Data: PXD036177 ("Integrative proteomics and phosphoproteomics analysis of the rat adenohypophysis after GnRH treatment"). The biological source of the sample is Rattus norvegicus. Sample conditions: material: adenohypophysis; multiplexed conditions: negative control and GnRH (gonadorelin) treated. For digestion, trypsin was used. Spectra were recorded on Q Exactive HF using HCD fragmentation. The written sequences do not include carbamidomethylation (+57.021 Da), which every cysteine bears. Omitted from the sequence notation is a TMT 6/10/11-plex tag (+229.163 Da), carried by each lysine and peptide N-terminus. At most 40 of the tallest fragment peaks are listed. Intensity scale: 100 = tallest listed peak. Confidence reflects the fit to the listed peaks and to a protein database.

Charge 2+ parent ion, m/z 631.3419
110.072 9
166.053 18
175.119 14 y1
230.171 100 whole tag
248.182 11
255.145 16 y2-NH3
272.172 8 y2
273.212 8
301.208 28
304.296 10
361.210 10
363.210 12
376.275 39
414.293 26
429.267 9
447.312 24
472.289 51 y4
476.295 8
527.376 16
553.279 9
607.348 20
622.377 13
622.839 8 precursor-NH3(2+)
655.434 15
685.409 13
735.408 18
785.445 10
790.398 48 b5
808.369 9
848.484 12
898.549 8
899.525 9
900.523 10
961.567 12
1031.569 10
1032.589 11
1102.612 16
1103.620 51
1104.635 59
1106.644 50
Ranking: {"TLCADLSPR": "very likely"}
PTMs: only the fixed ones
Elemental formula: C50[13C]4H93N14[15N]O17S
Monoisotopic mass: 1260.6699 Da
Error: -0.5 ppm
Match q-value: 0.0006
From protein: Xaa-Pro aminopeptidase 1 (Xpnpep1, O54975)
Residues: 277-285
Taxon: Rattus norvegicus
Likely interfering peptide: ALIQCAK, charge 2, m/z 631.39; its peaks: y1 376.275, b2 414.293, y2 447.312, b3 527.376, y3 607.348, b4 655.434, y5 848.484, y6 961.567